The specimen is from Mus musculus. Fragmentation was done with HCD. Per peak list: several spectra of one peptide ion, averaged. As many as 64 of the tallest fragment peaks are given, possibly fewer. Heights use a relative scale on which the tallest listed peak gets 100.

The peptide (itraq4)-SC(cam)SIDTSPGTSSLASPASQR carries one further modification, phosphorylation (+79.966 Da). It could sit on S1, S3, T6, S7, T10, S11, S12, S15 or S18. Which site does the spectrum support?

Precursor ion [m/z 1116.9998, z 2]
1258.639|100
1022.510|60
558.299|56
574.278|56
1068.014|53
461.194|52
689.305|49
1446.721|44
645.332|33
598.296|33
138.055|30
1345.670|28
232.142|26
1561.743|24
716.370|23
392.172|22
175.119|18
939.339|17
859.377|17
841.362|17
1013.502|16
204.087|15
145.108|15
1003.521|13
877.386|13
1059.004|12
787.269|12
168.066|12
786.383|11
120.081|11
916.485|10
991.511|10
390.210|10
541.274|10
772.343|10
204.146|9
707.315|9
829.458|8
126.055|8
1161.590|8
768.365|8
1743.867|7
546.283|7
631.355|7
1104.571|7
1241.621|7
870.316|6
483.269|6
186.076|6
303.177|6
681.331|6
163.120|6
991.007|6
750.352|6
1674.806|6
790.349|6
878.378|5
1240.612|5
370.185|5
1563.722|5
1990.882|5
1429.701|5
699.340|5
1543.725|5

Answer: S3 ((itraq4)-SC(cam)S(ph)IDTSPGTSSLASPASQR). There is a fit between b1 at 232.142 and b2 at 392.172 and S3, and none between b1 at 232.142 and b2 at 392.172 and S1. Agreement with y15 at 1446.721 and y16 at 1561.743 is found for S3 but not for T6. The fragment evidence, y14 at 1345.670, y15 at 1446.721 and y16 at 1561.743, agrees with S3 but not with S7.

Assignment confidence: 0.99
Peaks accounted for: 1258.639 -> y13 | 558.299 -> y5 | 574.278 -> b4-H3PO4 | 1068.014 -> prec-H3PO4++ | 461.194 -> b3-H3PO4 | 689.305 -> b5-H3PO4 | 1446.721 -> y15 | 645.332 -> y6 | 1345.670 -> y14 | 232.142 -> b1 | 1561.743 -> y16 | 716.370 -> y7 | 392.172 -> b2 | 175.119 -> y1 | 145.108 -> intact tag | 1003.521 -> y10 | 877.386 -> b7-H3PO4 | 916.485 -> y9 | 390.210 -> y3 | 541.274 -> y5-NH3 | 204.146 -> a1 | 829.458 -> y8 | 1161.590 -> y12 | 1104.571 -> y11 | 1241.621 -> y13-NH3 | 870.316 -> b6-H2O | 303.177 -> y2 | 790.349 -> b6-H3PO4 | 878.378 -> b7-H3PO4 13C | 1429.701 -> y15-NH3 | 699.340 -> y7-NH3 | 1543.725 -> y16-H2O